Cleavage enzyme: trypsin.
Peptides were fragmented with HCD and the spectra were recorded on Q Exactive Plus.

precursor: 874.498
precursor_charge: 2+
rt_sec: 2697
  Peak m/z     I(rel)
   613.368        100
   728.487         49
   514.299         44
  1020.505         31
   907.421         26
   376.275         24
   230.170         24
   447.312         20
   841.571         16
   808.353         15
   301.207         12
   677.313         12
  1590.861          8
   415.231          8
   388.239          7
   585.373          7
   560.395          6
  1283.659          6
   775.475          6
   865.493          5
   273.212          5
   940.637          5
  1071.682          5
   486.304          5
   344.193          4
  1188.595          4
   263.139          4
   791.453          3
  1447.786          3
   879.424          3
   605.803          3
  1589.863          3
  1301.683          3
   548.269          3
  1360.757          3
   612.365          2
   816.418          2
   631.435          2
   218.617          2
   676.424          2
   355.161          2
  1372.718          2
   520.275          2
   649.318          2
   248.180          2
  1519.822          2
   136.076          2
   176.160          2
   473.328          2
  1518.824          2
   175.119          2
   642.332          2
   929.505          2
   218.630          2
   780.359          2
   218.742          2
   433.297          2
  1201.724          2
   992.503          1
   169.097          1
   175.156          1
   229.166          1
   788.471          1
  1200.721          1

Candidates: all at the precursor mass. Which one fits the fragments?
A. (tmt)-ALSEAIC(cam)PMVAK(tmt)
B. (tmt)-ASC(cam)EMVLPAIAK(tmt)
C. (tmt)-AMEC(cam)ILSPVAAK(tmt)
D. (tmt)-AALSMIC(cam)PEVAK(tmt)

B, (tmt)-ASC(cam)EMVLPAIAK(tmt). The matched b and y ions number 6 for A, 21 for B, 6 for C and 6 for D.

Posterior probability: 99%
Peak assignments: 376.275: y1, 447.312: y2, 560.395: y3, 631.435: y4, 728.487: y5, 841.571: y6, 940.637: y7, 1071.682: y8, 1200.721: y9, 1360.757: y10, 1447.786: y11, 301.207: b1, 388.239: b2, 548.269: b3, 677.313: b4, 808.353: b5, 907.421: b6, 1020.505: b7, 1188.595: b9, 1301.683: b10, 1372.718: b11, 1283.659: b10-H2O, 273.212: a1, 520.275: a3, 649.318: a4, 780.359: a5, 879.424: a6, 992.503: a7, 865.493: precursor-H2O++, 169.097: int. PA, 230.170: cleaved tag, 1201.724: y9 iso1
Likely interfering peptide: (tmt)-LLGYDM(ox)SNAQPGAELGQEDVLR (3+, m/z 874.44): 175.119: y1, 676.424: b4, 791.453: b5, 816.418: y7, 929.505: y8